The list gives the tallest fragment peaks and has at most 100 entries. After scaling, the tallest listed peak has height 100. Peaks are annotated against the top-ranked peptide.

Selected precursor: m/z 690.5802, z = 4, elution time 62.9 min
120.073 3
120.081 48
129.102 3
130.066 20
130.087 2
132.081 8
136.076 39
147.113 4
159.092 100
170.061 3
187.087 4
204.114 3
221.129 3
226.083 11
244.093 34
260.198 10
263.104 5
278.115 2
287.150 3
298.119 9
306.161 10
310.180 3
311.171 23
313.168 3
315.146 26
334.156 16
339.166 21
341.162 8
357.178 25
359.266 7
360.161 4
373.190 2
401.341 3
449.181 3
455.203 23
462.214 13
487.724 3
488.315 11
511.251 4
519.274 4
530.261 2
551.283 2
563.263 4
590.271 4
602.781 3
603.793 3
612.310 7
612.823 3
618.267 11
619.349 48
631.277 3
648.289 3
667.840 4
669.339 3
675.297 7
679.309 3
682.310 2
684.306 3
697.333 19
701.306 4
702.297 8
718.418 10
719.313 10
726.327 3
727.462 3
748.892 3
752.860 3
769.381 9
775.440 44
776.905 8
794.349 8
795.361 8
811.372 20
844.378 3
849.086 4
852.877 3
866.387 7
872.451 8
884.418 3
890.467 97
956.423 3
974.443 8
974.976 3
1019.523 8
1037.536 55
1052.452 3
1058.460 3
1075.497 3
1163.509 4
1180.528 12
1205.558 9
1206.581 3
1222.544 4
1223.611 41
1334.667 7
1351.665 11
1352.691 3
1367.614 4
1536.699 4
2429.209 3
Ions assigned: immonium F = 120.08 | y1-H2O+ = 129.10 | y1-NH3+ = 130.09 | immonium Y = 136.08 | y1+ = 147.11 | immonium W = 159.09 | b2-H2O+ = 226.08 | b2+ = 244.09 | y2+ = 260.20 | int(FD) = 263.10 | int(NY) = 278.12 | int(WQ-CO) = 287.15 | int(FW-CO) = 306.16 | y5++ = 310.18 | int(WQ) = 315.15 | int(FW) = 334.16 | b3-H2O+ = 339.17 | int(PGW) = 341.16 | b3+ = 357.18 | y3+ = 359.27 | int(VME) = 360.16 | int(WFD) = 449.18 | int(PGWN) = 455.20 | int(FWQ) = 462.21 | y4+ = 488.32 | b5+ = 511.25 | y9++ = 519.27 | int(TFWQ) = 563.26 | y10-NH3++ = 603.79 | y10++ = 612.31 | int(PGWNY) = 618.27 | y5+ = 619.35 | a6+ = 669.34 | b6+ = 697.33 | y6+ = 718.42 | int(PGWNYT) = 719.31 | y12++ = 769.38 | y7+ = 775.44 | b7-NH3+ = 794.35 | b7+ = 811.37 | y8-H2O+ = 872.45 | y8+ = 890.47 | b8-H2O+ = 956.42 | b8+ = 974.44 | y15++ = 974.98 | y9-H2O+ = 1019.52 | y9+ = 1037.54 | b9-NH3+ = 1058.46 | b9+ = 1075.50 | y10-NH3+ = 1206.58 | b10+ = 1222.54 | y10+ = 1223.61 | y11-NH3+ = 1334.67 | y11+ = 1351.67 | b12+ = 1536.70
Interpretation: ENLPGWNYTFWQWFDGVMEVLK 0.99
Chemical formula: C133H179N29O34S
Calculated monoisotopic mass: 2758.2890 Da
Explained intensity: 80%
Backbone bonds with an ion: 19 of 21
From protein: Signal transducer and activator of transcription 5A (STAT5A, P42229)
Species: Homo sapiens

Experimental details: The sample derives from Homo sapiens. Cleaved with trypsin. Method used for fragmentation: HCD.